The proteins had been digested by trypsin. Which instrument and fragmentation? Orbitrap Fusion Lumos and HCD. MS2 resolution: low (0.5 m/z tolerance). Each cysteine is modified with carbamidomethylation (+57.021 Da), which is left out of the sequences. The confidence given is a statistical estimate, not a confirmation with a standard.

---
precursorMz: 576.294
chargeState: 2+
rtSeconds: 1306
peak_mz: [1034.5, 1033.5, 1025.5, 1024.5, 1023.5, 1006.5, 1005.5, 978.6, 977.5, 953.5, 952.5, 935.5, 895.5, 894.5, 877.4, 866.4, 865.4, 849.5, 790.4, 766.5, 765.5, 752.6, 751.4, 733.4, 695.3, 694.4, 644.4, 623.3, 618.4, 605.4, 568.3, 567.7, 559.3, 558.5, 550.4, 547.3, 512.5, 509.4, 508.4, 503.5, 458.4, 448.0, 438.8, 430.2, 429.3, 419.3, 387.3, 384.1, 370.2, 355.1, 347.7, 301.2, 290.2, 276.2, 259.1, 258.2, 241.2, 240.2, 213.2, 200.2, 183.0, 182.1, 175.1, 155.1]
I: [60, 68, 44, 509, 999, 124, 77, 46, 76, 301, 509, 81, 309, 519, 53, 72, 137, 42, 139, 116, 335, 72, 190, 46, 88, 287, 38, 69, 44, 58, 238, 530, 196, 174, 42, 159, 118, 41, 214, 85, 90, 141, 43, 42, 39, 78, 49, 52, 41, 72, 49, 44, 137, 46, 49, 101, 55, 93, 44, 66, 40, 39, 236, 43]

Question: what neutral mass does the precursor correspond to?
Subtract 1.00728 from the m/z and multiply the result by 2: 1150.573 Da.

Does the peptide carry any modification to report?
No, none.

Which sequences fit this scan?
  KASNGADYVAR	99%

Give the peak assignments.
y1	175.1
y4	508.4
y5	623.3
y6	694.4
y6^2+	347.7
y7	751.4
y8	865.4
y9	952.5
y10	1023.5
y10^2+	512.5
b2	200.2
b5	458.4
b7	644.4
b10	977.5
y5-18	605.4
y7-18	733.4
y9-17	935.5
y10-18	1005.5
y10-17	1006.5
y10-18^2+	503.5
b2-18	182.1
b4-17	384.1
b8-17	790.4
prec-18^2+	567.7
y4 isotope	509.4
y6 isotope	695.3
y7 isotope	752.6
y8 isotope	866.4
y9 isotope	953.5
b10 isotope	978.6
y10 isotope	1024.5

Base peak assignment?
Identity of m/z 1023.5: y10 - the last 10 residues (ASNGADYVAR), charge 1+.

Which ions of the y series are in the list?
y1, y4, y5, y6, y7, y8, y9 and y10.

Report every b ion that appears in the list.
b2, b5, b7 and b10.

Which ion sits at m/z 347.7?
m/z 347.7 represents y6^2+, namely the last 6 residues (ADYVAR), charge 2+.